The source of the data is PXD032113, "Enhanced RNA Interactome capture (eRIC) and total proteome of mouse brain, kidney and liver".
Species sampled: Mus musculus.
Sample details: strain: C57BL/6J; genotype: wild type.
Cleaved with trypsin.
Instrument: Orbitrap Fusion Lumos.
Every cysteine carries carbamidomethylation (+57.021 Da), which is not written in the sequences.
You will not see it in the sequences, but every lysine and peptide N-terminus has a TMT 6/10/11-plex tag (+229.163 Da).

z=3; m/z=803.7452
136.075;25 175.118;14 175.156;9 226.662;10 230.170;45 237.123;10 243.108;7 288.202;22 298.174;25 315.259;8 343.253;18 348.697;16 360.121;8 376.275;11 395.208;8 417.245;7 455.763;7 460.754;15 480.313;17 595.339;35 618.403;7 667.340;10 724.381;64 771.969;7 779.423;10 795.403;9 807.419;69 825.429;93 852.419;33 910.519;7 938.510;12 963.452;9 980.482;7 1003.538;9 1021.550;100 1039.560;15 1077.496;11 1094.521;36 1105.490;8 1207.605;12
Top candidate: LHDETLTYLNQGQSYEIR (0.99)
Chemical formula: C103[13C]4H166N27[15N]O35
Calculated mass: 2408.2175 Da
Error: -1.5 ppm
Matched intensity: 86%
Annotation: 1021.550 = b7-18, 825.429 = b5, 807.419 = b5-18, 724.381 = b4, 230.170 = intact tag, 1094.521 = y9, 595.339 = b3, 852.419 = y7, 136.075 = immonium Y, 298.174 = b3^2, 288.202 = y2, 343.253 = b1, 480.313 = b2, 1039.560 = b7, 460.754 = b6-18^2, 175.118 = y1, 1207.605 = y10, 938.510 = b6, 1077.496 = y9-17, 667.340 = y5, 963.452 = y8-17, 795.403 = y6, 315.259 = a1, 980.482 = y8, 910.519 = a6, 243.108 = int NQ, 417.245 = y3